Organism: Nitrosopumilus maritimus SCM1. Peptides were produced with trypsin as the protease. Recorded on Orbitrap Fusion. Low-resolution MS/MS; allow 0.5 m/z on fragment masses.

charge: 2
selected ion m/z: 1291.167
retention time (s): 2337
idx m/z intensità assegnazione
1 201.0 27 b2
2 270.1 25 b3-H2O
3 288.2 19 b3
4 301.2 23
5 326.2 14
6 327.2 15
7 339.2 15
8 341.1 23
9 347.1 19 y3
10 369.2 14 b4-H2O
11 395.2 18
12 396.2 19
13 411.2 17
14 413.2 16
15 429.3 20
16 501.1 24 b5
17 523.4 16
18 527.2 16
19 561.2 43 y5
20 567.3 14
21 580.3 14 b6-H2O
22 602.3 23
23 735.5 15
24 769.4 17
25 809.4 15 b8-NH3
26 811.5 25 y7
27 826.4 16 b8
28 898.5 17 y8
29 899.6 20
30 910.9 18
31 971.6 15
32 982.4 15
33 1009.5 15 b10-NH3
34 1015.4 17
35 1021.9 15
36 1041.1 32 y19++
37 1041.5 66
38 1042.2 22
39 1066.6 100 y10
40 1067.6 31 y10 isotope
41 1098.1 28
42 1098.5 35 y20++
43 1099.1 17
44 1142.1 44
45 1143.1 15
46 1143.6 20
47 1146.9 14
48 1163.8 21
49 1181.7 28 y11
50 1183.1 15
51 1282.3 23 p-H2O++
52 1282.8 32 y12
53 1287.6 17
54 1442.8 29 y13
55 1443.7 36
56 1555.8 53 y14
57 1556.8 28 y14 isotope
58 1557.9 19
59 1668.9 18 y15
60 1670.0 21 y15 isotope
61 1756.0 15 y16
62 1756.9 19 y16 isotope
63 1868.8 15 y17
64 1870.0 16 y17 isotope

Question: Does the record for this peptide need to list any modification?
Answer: Modified: yes (carbamidomethylation on C12).

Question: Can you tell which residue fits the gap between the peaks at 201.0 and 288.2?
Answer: gap=87.2; residue=serine (S); residue mass=87.0

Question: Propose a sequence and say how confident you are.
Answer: SLSVNPDLSIIC[+57.0215]TDPASHITLAEK (prob. 99%)

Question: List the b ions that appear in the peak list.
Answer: b2, b3, b5 and b8.

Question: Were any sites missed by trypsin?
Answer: None.